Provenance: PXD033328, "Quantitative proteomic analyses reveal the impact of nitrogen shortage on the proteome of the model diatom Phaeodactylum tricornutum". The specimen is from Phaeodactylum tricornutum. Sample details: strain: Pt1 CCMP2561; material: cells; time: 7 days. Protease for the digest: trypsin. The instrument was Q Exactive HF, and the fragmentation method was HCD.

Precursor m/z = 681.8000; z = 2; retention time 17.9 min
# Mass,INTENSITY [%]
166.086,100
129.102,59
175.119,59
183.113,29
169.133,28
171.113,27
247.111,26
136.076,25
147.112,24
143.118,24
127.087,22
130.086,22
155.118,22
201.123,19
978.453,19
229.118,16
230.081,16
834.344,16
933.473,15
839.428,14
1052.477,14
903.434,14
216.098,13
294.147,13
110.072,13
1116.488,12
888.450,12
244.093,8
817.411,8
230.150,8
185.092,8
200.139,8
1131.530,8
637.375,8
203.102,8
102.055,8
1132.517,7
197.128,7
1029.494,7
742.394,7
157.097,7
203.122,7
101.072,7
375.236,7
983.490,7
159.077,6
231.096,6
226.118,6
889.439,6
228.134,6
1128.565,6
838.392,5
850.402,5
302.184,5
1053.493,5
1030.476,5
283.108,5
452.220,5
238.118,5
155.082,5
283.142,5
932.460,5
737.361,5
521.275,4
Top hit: VM[+15.9949]YDTTDNIM[+15.9949]K
Probability: 90%
Runners-up: none close
Formula: C56H91N13O22S2 | Calculated mass: 1361.5843 Da | Precursor mass error: +0.8 ppm | Matched intensity: 25% | Cleavages seen: 5 of 10 | Source protein: Uncharacterized protein (PHATRDRAFT_19901, B7FXQ3) | Taxon: Phaeodactylum tricornutum
Ions assigned: 147.11 y1+ +K | 294.15 y2+ +M[+15.9949] | 521.28 y4+ +NI | 838.39 y7+ +TTD | 1116.49 y9+ +YD | 247.11 b2+ +VM[+15.9949] | 129.10 y1-H2O+ | 130.09 y1-NH3+ | 230.15 y2-CH4SO+ | 183.11 b2-CH4SO+ | 136.08 imm. Y